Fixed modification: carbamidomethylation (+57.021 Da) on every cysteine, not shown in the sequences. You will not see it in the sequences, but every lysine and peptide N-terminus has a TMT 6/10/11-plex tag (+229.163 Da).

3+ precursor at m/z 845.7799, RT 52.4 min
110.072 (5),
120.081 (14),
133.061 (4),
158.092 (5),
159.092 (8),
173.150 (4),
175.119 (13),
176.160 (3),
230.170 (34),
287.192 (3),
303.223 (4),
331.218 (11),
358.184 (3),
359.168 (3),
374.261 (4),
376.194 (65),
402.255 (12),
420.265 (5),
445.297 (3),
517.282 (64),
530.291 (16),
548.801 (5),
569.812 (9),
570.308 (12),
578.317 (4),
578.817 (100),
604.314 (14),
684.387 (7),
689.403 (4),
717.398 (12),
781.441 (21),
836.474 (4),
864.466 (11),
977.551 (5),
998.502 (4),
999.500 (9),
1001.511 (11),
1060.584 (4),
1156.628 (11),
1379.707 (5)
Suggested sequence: TAN[Deamidated]SIFLTWDPPKNDGGSR (high)
Matched intensity: 91% | Cleavages seen: 11 of 18 | From protein: Titin (Ttn, A2ASS6) | Residues: 15389-15407 | Residues the ladder does not order: T8-D10, P12-D15, G16-S18
Matched peaks: 175.119 y1; 376.194 y4; 530.291 y8^2; 1156.628 y9; 578.817 y9^2; 331.218 b1; 402.255 b2; 517.282 b3; 604.314 b4; 717.398 b5; 864.466 b6; 977.551 b7; 1379.707 b10; 158.092 y1-17; 358.184 y4-18; 359.168 y4-17; 569.812 y9-18^2; 570.308 y9-17^2; 1001.511 y16-17^2; 1060.584 b8-18; 303.223 a1; 374.261 a2; 689.403 a5; 836.474 a6; 684.387 int PKND; 781.441 int PPKND; 120.081 immonium F; 159.092 immonium W; 230.170 cleaved tag

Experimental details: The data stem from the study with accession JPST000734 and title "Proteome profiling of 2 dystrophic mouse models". Species of origin: Mus musculus. The sample: strain: C57BL/6 background; material: tibialis anterior muscle; health: mixed: healthy and Duchenne muscular dystrophy models; time: 16 weeks of age; multiplexed genotypes: wild type, mdx, mdx52 (3 mice each); fraction: IEF fraction 28. Protein cleavage by trypsin. Instrument = Q Exactive; fragmentation = HCD.